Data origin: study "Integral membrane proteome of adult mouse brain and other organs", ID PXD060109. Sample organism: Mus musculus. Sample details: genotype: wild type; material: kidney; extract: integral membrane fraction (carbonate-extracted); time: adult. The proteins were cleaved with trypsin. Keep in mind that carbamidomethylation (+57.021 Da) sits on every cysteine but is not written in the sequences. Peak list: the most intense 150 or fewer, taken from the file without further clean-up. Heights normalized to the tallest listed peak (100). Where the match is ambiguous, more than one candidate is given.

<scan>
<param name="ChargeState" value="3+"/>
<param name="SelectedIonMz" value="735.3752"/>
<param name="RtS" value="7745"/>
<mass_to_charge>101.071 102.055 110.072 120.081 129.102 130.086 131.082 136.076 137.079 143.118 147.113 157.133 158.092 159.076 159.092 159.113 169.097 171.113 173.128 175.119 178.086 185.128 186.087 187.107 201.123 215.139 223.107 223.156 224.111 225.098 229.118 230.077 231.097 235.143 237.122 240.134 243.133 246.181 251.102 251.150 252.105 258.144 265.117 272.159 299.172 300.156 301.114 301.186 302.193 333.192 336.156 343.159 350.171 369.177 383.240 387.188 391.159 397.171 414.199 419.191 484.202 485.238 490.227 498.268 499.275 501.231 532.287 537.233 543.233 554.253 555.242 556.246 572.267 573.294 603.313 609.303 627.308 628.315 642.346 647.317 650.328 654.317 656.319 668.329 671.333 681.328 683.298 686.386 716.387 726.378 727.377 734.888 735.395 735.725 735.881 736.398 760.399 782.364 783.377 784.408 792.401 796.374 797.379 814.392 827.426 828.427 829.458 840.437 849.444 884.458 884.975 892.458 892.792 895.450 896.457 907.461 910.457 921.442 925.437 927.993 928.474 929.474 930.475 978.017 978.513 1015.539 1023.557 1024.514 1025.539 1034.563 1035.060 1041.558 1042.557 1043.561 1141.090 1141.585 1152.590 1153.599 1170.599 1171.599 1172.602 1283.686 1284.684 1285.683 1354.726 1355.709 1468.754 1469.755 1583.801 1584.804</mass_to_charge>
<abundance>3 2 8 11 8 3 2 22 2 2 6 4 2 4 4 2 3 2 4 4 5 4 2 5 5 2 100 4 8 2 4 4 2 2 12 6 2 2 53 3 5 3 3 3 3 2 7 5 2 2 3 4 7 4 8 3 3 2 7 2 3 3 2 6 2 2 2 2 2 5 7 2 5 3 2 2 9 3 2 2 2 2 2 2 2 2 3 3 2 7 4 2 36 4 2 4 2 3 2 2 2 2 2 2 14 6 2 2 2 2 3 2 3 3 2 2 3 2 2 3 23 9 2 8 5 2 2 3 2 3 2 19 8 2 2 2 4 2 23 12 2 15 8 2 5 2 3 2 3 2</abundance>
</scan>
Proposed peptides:
* SYVSALDNALELTTVEDHVK	0.99
PTMs: none; Chemical formula: C96H154N24O35; Intensity explained: 68%; Cleavages seen: 17 of 19; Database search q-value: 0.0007; Order taken from the database: S1-Y2, A5-L6
Matched peaks: y1 (147.11) | y2 (246.18) | y3 (383.24) | y4 (498.27) | y5 (627.31) | y6 (726.38) | y7 (827.43) | y8 (928.47) | y9 (1041.56) | y10 (1170.60) | y11 (1283.69) | y11^2+ (642.35) | y12 (1354.73) | y13 (1468.75) | y14 (1583.80) | y14^2+ (792.40) | y16^2+ (884.46) | b2 (251.10) | b3 (350.17) | y1-H2O (129.10) | y1-NH3 (130.09) | y5-H2O (609.30) | y8-H2O (910.46) | y9-H2O (1023.56) | y10-H2O (1152.59) | b4-H2O (419.19) | b5-H2O (490.23) | b6-H2O (603.31) | a2 (223.11) | internal SA-CO (131.08) | internal AL-CO (157.13) | internal NA-CO (158.09) | internal SA (159.08) | internal VS-CO (159.11) | internal VS-H2O (169.10) | internal TV-CO (173.13) | internal AL (185.13) | internal NA (186.09) | internal VS (187.11) | internal TV (201.12) | internal LT (215.14) | internal LD (229.12) | internal DN (230.08) | internal VSA-H2O (240.13) | internal LE (243.13) | internal VSA (258.14) | internal SAL (272.16) | internal NAL (299.17) | internal ALD (300.16) | internal DNA (301.11) | internal LDN (343.16) | internal SALD (387.19) | internal ALDN (414.20) | imm E (102.06) | imm H (110.07) | imm Y (136.08) | imm Y M+1 (137.08) | a2 M+1 (224.11) | b2 M+1 (252.11) | y4 M+1 (499.28) | y5 M+1 (628.32) | y6 M+1 (727.38) | y7 M+1 (828.43) | y8 M+1 (929.47) | y8 M+2 (930.48) | y9 M+1 (1042.56) | y9 M+2 (1043.56) | y10-H2O M+1 (1153.60) | y10 M+1 (1171.60) | y10 M+2 (1172.60) | y11 M+1 (1284.68) | y11 M+2 (1285.68) | y13 M+1 (1469.76) | y14 M+1 (1584.80)